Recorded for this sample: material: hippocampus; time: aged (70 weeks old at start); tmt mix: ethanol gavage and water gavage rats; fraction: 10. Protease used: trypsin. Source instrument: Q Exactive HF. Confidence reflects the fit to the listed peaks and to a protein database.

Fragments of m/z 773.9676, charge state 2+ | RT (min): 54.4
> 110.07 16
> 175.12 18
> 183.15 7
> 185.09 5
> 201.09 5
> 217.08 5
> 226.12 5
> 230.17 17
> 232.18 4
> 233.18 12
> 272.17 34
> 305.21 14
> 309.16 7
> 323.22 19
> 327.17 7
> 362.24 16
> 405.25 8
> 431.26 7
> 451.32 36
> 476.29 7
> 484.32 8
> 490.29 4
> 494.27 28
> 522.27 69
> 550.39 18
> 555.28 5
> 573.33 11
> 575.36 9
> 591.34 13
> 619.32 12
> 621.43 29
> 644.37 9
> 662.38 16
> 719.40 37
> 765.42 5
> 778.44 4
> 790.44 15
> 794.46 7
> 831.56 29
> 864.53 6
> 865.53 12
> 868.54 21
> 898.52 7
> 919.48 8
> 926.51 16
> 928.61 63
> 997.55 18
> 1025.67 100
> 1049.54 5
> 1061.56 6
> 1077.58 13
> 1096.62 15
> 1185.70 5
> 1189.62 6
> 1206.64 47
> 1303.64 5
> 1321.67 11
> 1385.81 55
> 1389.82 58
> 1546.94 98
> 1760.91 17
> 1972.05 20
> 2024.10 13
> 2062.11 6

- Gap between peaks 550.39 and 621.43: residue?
  The separation is 71.04, consistent with alanine (A) at residue mass 71.04.

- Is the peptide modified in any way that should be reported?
  Yes. Mods: a TMTpro tag on the N-terminus, carbamidomethylation on C2 and a TMTpro tag on K9.

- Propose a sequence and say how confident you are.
  (+304.21)-GC(+57.02)PPPIAVK(+304.21)
Confidence in the match: 99%
Next best: none

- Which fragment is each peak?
  cleaved tag (305.21), b1 (362.24), int(PPPI) (405.25), y1 (451.32), int(PPPIA) (476.29), a2 (494.27), b2 (522.27), y2 (550.39), int(PPPIAV) (575.36), b3 (619.32), y3 (621.43), y5 (831.56), a6 (898.52), b6 (926.51), y6 (928.61), b7 (997.55), y7 (1025.67), b8 (1096.62), y8 (1185.70), prec (1546.94)

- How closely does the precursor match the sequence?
  That is an error of +0.5 ppm, since the calculated m/z is 773.9672.

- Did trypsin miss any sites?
  Zero.

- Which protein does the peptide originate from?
  Tight junction protein 2 (Tjp2, A0ABK0LFN1), residues 1077 to 1085; the same sequence is also encoded elsewhere (other genes: 2).